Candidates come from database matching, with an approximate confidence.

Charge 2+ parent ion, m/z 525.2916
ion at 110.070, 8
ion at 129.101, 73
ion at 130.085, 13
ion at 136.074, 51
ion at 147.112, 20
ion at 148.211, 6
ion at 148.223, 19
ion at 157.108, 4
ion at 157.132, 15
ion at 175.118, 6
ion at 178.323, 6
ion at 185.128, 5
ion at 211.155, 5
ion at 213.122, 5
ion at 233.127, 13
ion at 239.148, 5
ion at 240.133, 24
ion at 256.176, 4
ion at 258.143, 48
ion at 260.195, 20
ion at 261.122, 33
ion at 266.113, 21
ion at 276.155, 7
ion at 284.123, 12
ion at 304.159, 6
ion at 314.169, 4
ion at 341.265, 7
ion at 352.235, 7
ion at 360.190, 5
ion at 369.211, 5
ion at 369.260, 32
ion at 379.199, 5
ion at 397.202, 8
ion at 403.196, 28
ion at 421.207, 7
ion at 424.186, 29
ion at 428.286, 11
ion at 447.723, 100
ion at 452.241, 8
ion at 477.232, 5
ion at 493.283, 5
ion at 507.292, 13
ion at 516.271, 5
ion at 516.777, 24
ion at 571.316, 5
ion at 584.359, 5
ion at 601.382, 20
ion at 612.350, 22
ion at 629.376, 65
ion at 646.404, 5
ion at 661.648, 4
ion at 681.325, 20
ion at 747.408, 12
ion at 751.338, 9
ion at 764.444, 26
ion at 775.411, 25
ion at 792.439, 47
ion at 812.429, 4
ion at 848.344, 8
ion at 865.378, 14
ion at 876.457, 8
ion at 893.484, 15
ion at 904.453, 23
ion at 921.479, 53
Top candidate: RVLPYYE(-18.01)K
Probability: 80%
Runners-up: none
Ions assigned:
- 129.101: y_1-H2O
- 130.085: y_1-NH3
- 136.074: Y immonium
- 147.112: y_1
- 233.127: int PY-CO
- 239.148: b_2-NH3
- 240.133: y_2-H2O
- 256.176: b_2
- 258.143: y_2
- 261.122: int PY
- 284.123: y_4-NH3^2
- 341.265: a_3
- 352.235: b_3-NH3
- 369.260: b_3
- 403.196: y_3-H2O
- 421.207: y_3
- 424.186: int PYY
- 452.241: b_7^2
- 516.777: p-NH3^2
- 601.382: a_5
- 612.350: b_5-NH3
- 629.376: b_5
- 681.325: y_5
- 764.444: a_6
- 775.411: b_6-NH3
- 792.439: b_6
- 876.457: y_7-NH3
- 893.484: y_7

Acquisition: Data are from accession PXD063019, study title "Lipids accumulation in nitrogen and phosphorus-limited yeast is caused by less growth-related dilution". The study's record names Yarrowia lipolytica and Rhodotorula toruloides. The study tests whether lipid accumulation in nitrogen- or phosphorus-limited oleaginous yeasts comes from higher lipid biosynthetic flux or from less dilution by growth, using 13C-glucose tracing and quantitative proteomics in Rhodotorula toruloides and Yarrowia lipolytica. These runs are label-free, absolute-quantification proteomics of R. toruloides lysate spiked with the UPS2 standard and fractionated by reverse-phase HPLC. Conditions of this sample: strain: IFO0880; material: cells; method: label-free data-dependent acquisition, Orbitrap Fusion Lumos. The proteins were cleaved with trypsin. Fragmentation was carried out by HCD.